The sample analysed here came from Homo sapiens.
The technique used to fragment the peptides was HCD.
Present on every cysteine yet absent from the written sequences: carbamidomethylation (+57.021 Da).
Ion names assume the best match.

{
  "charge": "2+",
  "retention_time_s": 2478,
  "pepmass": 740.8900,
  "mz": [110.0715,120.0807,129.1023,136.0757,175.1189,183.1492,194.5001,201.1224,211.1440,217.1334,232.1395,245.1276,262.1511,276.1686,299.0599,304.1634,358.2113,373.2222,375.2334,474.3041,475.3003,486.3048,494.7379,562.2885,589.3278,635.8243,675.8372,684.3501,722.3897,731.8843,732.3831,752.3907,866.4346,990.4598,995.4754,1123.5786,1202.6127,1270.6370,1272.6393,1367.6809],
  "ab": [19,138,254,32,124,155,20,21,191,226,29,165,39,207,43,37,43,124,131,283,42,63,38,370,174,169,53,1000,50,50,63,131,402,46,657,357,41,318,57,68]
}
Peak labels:
175.1189,y1+
262.1511,y2+
375.2334,y3+
474.3041,y4+
589.3278,y5+
752.3907,y6+
866.4346,y7+
995.4754,y8+
1123.5786,y9+
562.2885,y9++
1270.6370,y10+
635.8243,y10++
1367.6809,y11+
684.3501,y11++
211.1440,b2+
358.2113,b3+
486.3048,b4+
675.8372,y11-NH3++
990.4598,b8-NH3+
1202.6127,b10-NH3+
183.1492,a2+
731.8843,precursor-H2O++
732.3831,precursor-NH3++
201.1224,int LS
217.1334,int PF-CO
245.1276,int PF
276.1686,int FK
373.2222,int PFK
120.0807,imm(F)
136.0757,imm(Y)
Candidates, best first:
1. IPFKENYDVLSR (99%)
Formula: C68H105N17O20; Theoretical neutral mass: 1479.7722 Da; Bonds covered: 11 of 11; Protein match: Metallophosphoesterase 1 (MPPE1, Q53F39); Stretches of unproven order: none